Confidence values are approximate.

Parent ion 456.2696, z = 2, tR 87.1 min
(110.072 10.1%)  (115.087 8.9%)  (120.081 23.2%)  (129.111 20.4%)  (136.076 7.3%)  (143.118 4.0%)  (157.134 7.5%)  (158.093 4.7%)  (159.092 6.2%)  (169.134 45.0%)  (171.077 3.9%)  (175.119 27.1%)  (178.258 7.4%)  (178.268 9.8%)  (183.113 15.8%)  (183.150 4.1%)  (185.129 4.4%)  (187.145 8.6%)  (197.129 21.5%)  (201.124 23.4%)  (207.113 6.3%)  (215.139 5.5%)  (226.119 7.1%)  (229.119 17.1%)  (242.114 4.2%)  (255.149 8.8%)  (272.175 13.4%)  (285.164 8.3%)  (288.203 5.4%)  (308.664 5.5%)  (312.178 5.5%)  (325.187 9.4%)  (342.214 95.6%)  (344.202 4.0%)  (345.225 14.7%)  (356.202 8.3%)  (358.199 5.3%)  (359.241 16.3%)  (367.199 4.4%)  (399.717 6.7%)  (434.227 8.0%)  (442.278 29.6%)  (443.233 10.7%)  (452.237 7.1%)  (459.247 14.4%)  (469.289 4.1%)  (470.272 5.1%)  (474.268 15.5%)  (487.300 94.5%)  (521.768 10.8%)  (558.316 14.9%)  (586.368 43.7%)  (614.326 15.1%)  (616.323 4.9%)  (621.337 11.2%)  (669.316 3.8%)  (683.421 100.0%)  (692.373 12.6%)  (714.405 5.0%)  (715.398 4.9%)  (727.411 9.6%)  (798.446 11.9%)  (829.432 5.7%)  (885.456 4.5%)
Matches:
  LDPVQALR | very high
Molecular formula: C40H70N12O12
Precursor mass error: +1.1 ppm
Matched intensity: 56%
Fragment matches:
int. AL-CO: 157.134
y1-NH3: 158.093
int. PV-CO: 169.134
y1: 175.119
int. AL: 185.129
int. PV: 197.129
a2: 201.124
b2: 229.119
y2: 288.203
int. PVQ: 325.187
y6²⁺: 342.214
y3: 359.241
y4-H2O: 469.289
y4-NH3: 470.272
y4: 487.300
y5: 586.368
y6: 683.421
y7: 798.446
Apparently also in the isolation window: WLGDPVAR (2+), giving y3 345.225, y4 442.278, y6 614.326, y7 727.411

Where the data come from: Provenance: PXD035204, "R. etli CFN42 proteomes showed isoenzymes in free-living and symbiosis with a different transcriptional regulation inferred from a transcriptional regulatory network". Sample species: Rhizobium etli CFN 42. Sample conditions: strain: CFN42; material: free-living cells; setting: free-living culture; time: 6 h growth; medium: minimal medium with ammonium chloride and succinate. The protein sample was treated with trypsin for digestion. MS instrument: LTQ | fragmentation: HCD.